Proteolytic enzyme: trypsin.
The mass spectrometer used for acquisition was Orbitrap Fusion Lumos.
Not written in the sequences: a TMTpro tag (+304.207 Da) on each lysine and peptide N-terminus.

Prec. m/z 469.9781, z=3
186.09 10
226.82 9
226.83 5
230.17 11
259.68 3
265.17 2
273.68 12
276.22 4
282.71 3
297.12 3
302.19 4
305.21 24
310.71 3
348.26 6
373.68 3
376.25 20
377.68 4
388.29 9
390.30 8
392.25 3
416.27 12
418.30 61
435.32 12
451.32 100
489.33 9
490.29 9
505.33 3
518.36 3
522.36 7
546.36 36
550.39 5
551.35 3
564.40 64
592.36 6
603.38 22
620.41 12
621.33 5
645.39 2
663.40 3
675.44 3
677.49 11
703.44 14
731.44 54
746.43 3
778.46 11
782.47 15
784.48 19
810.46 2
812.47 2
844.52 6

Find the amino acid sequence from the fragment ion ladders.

Since the precursor at m/z 469.9781 has charge 3+, its neutral mass is 1406.912 Da.

Here is the y series, read from the C-terminus and starting from water plus a proton (19.018):
y1 451.32: +432.30 = K(+304.21)
y2 564.40: +113.08 = L/I
y3 677.49: +113.09 = L/I
Subtracting the last y ion from MH+: 730.43 = an unread stretch

For the b series, read from the N-terminus and start from a proton (1.007):
b1 418.30: +417.29 = L/I with the terminal +304.21
b2 546.36: +128.06 = Q
b3 603.38: +57.02 = G
b4 731.44: +128.06 = Q
b5 844.52: +113.08 = L/I
From the last b ion to the whole peptide (MH+ - H2O): 545.39 = maybe K(+304.21) + L/I; order not shown

The peptide comes out as LQGQILK, calculated mass 1406.911 Da. The ladders do not distinguish L from I.

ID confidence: 98%
Assigned peaks:
451.32,y1
564.40,y2
418.30,b1
731.44,b4
546.36,b2
305.21,whole tag
603.38,b3
703.44,a4
677.49,y3
186.09,int QG
390.30,a1
844.52,b5
518.36,a2
282.71,y2²⁺